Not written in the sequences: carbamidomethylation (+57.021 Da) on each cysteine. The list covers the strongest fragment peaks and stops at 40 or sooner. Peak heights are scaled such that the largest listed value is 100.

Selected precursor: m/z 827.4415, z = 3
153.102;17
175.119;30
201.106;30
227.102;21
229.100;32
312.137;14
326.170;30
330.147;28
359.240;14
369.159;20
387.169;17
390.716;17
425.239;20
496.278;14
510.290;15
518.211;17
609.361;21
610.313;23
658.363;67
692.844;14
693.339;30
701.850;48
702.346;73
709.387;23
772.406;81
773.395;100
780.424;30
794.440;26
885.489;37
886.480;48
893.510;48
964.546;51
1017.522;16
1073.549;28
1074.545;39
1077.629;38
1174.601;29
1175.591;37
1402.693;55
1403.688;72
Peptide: IAPEVVGQVAIPMTGMINGNQAIR as its M+1 isotope (probable, 85%) / something unlisted (unlikely, 15%)
Molecular formula: C107H183N31O32S2
Share of listed intensity explained: 75%
Bond coverage: 13 of 23
Protein: Bcl-2-like protein 15 (BCL2L15, Q5TBC7)
Observed mass: 2479.303 Da (M+1 peak)
Residues the ladder does not order: I1-V5, G7-Q8, P12-M13, G15-M16, G19-Q21, A22-I23
Fragment annotation: y1 = 175.119, internal-PM-CO = 201.106, internal-PE = 227.102, internal-PM = 229.100, internal-PMT-H2O = 312.137, internal-PEV = 326.170, internal-PMT = 330.147, y3 = 359.240, internal-PMTG = 387.169, internal-PEVV = 425.239, b5 = 510.290, internal-PMTGM = 518.211, b6 = 609.361, y6 = 658.363, y13-H2O²⁺ = 692.844, y13-NH3²⁺ = 693.339, y13²⁺ = 701.850, y13²⁺+i = 702.346, y7 = 772.406, b8 = 794.440, y8 = 885.489, b9 = 893.510, b10 = 964.546, y10 = 1073.549, y10+i = 1074.545, b11 = 1077.629, y11 = 1174.601, y13 = 1402.693, y13+i = 1403.688

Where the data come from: The analysed material came from Homo sapiens. Fragmentation type: HCD.